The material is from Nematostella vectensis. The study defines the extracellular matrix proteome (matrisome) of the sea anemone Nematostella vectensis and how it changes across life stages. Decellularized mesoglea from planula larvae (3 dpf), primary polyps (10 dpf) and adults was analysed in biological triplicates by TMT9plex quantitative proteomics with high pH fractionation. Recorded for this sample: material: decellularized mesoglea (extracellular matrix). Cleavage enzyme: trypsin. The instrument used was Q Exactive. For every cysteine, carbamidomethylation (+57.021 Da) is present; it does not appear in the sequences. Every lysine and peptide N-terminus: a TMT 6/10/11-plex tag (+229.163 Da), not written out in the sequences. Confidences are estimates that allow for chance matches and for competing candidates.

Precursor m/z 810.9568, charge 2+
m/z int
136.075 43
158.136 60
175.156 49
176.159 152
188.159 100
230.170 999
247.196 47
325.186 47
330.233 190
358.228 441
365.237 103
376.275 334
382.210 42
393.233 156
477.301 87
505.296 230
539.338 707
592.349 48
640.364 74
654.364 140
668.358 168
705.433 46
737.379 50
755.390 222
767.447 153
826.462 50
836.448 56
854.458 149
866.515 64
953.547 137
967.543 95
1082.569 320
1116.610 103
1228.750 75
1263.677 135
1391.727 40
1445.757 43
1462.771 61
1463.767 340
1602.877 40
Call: QFYSVLDYK
Confidence in the match: 99%
Mods: only the fixed ones; Formula: C72[13C]8H119N13[15N]2O20; Monoisotopic mass: 1619.8965 Da; Error: +1.6 ppm; Share of listed intensity explained: 77%; Bonds covered: 8 of 8; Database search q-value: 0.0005; From protein: beta-N-acetylhexosaminidase (NEMVEDRAFT_v1g200451, A7RQ54); Residues: 169-177; Neutral mass: 1619.899 Da; Order not fixed by the main ion series: none
Peak annotations:
y1 376.275
y2 539.338
y3 654.364
y4 767.447
y5 866.515
y6 953.547
y7 1116.610
y8 1263.677
b1 358.228
b2 505.296
b3 668.358
b4 755.390
b5 854.458
b6 967.543
b7 1082.569
b4-H2O 737.379
b5-H2O 836.448
a1 330.233
a2 477.301
a3 640.364
a5 826.462
imm(Y) 136.075
whole tag 230.170